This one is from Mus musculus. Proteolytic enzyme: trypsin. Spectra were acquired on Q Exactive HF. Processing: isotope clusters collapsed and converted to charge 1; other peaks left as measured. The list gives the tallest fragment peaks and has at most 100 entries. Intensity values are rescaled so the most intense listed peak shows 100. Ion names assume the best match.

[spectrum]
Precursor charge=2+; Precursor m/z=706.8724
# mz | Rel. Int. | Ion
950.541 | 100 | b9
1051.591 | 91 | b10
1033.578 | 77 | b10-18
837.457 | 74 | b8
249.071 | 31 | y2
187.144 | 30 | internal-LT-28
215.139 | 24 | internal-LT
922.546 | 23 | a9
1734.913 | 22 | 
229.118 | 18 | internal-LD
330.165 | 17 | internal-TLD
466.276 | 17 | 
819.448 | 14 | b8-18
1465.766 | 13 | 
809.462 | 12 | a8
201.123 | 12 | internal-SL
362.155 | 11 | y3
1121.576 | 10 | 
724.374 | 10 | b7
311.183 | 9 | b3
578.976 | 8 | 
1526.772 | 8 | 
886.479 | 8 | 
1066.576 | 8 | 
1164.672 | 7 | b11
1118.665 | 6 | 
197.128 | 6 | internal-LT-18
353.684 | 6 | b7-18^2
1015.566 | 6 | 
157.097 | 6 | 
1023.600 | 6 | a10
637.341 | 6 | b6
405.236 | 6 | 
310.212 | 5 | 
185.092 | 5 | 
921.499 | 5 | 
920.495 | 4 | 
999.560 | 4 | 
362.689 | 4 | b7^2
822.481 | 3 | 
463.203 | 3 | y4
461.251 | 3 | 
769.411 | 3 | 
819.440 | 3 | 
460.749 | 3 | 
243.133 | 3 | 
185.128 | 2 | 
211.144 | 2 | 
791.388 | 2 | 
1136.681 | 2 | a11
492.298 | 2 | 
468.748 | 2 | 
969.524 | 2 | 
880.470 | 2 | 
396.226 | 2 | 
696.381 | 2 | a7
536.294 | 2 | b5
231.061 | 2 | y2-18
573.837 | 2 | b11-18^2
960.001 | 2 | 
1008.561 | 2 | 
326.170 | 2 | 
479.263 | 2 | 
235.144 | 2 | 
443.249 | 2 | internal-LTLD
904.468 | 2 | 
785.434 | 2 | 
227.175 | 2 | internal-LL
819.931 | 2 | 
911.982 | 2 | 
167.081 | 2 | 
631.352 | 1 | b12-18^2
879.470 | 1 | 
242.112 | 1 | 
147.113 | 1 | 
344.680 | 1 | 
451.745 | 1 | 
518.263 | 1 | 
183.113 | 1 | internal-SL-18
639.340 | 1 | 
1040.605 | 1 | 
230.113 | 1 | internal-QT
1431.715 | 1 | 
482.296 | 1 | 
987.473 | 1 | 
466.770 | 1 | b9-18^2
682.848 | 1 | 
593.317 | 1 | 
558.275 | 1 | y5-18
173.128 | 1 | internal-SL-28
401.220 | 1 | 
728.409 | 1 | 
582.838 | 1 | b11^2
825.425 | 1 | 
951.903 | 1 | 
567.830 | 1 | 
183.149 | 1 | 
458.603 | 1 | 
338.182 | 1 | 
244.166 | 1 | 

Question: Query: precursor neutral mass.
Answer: Result 1411.730 Da; calc: (m/z − 1.00728) × 2.

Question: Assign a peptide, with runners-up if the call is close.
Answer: GPRPQTSLLTLDD [high, 99%]

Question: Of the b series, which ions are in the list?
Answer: b3, b5, b6, b7, b8, b9, b10 and b11.

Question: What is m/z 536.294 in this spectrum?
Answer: The peak at m/z 536.294 is assigned to b5, which represents the first 5 residues (GPRPQ), charge 1+.

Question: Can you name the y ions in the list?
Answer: y2, y3 and y4.